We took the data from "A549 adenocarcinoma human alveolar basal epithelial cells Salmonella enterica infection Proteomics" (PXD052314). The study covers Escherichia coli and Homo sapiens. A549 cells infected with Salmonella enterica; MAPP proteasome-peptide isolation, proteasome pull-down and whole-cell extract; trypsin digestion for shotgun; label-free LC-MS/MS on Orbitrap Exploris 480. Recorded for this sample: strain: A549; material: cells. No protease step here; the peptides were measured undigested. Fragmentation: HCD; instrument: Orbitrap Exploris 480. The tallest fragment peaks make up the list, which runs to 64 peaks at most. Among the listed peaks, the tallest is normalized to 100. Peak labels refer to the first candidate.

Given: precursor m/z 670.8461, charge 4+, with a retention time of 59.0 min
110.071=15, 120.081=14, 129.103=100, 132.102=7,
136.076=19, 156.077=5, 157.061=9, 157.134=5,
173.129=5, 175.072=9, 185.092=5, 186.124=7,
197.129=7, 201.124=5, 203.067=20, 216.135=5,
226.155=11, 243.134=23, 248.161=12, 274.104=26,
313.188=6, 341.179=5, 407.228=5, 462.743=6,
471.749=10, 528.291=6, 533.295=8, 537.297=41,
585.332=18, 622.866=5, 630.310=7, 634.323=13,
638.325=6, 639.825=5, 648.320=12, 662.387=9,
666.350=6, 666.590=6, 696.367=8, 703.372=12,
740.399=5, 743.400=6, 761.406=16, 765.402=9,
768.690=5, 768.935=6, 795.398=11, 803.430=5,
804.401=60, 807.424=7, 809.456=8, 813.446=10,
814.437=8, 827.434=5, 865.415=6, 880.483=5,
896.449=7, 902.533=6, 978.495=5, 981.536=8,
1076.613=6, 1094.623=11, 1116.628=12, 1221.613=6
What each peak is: 132.102 (y1+ +L); 533.295 (y5+); 648.320 (y6+ +D); 761.406 (y7+ +L); 537.297 (y10++ +PSK); 765.402 (y20+++); 203.067 (b2+ +SD); 274.104 (b3+ +A); 630.310 (b6+ +LDK); 743.400 (b7+ +I); 639.825 (b11++); 696.367 (b12++ +L); 804.401 (b14++ +TD); 896.449 (b16++ +PS); 807.424 (b22+++); 243.134 (y2-H2O+); 528.291 (y10-H2O++); 795.398 (b14-H2O++); 175.072 (a2+); 666.350 (prec-H2O++++); 666.590 (prec-NH3++++); 173.129 (internal SL-CO); 185.092 (internal PS); 186.124 (internal GK); 201.124 (internal SL); 216.135 (internal SK); 313.188 (internal PSK); 136.076 (Imm-Y)
Likeliest peptide: SDALDKIRYESLTDPSKLDSGKEL [99%]
Monoisotopic mass: 2679.3603 Da; Matched intensity: 48%; Cleavages seen: 14 of 23; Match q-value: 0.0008; Neutral mass: 2679.355 Da